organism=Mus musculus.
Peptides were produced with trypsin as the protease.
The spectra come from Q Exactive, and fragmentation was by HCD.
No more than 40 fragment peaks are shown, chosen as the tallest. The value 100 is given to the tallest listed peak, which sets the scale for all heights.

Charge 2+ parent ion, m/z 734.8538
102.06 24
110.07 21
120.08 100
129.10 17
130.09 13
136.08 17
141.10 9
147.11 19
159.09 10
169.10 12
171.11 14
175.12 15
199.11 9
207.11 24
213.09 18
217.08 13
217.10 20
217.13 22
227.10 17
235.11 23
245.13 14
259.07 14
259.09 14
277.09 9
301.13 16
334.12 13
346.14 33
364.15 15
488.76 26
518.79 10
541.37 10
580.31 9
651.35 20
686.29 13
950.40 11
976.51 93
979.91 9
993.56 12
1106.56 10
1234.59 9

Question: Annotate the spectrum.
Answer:
- y1+ +K, 147.11
- y5+, 580.31
- y6+ +A, 651.35
- y9+ +PEV, 976.51
- y9++, 488.76
- y11+ +EE, 1234.59
- b2+ +FS, 235.11
- b3+ +E, 364.15
- y1-H2O+, 129.10
- y1-NH3+, 130.09
- b2-H2O+, 217.10
- b3-H2O+, 346.14
- a2+, 207.11
- VA internal, 171.11
- EP-CO internal, 199.11
- SE internal, 217.08
- EP internal, 227.10
- EE internal, 259.09
- imm. E, 102.06
- imm. F, 120.08

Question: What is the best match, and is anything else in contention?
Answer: FSEEPEVAANFTK - 99%

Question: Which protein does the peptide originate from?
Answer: Nucleolar protein 56 (Nop56, Q9D6Z1), residues 553 to 565.

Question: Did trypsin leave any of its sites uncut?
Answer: No.

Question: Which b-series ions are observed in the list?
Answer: b2 and b3.